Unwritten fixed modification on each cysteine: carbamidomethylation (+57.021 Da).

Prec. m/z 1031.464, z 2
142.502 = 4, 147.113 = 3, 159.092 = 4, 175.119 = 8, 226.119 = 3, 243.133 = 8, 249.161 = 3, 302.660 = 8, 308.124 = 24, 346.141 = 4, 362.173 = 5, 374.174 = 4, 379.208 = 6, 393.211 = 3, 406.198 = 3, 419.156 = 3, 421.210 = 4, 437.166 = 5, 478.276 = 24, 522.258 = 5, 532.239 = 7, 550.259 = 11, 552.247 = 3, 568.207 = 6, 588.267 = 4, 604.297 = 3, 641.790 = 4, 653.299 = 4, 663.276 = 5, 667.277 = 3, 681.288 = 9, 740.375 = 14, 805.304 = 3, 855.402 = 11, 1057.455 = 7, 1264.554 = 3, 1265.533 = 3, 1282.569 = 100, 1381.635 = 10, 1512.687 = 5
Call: SGYIEMVPQSDDFDVGFR - 99%
Modifications: none
Monoisotopic mass: 2060.9150 Da
Bonds covered: 11 of 17
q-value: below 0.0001
Protein match: V-type proton ATPase subunit a (EmuJ_000227800, A0A087W1M9)
Location: 171-188
Protein's organism: Echinococcus multilocularis
Order not fixed by the main ion series: S1-Y3, P8-Q9, S10-D11, F13-D14, G16-F17
Assignments: 175.119 = y1+, 226.119 = int. PQ, 243.133 = int. IE, 308.124 = b3+, 362.173 = int. FDV, 374.174 = int. IEM, 379.208 = y3+, 393.211 = a4+, 406.198 = int. YIE, 421.210 = b4+, 478.276 = y4+, 522.258 = a5+, 532.239 = b5-H2O+, 550.259 = b5+, 641.790 = y11++, 653.299 = a6+, 663.276 = b6-H2O+, 681.288 = b6+, 740.375 = y6+, 855.402 = y7+, 1057.455 = y9+, 1264.554 = y11-H2O+, 1265.533 = y11-NH3+, 1282.569 = y11+, 1381.635 = y12+, 1512.687 = y13+

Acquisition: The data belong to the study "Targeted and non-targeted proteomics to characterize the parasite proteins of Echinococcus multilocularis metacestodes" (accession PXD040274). Material from Echinococcus multilocularis was analysed. The study characterises the proteome of in vitro grown Echinococcus multilocularis metacestodes, comparing vesicle tissue, vesicle fluid and conditioned culture medium, plus vesicle fluid from infected mice, and uses targeted proteomics to follow uptake of HA-tagged antigen B subunits. Conditions of this sample: material: metacestode vesicle tissue; method: nanoLC C18, Q Exactive, data-dependent label-free. The digestion used trypsin. Ions fragmented via HCD.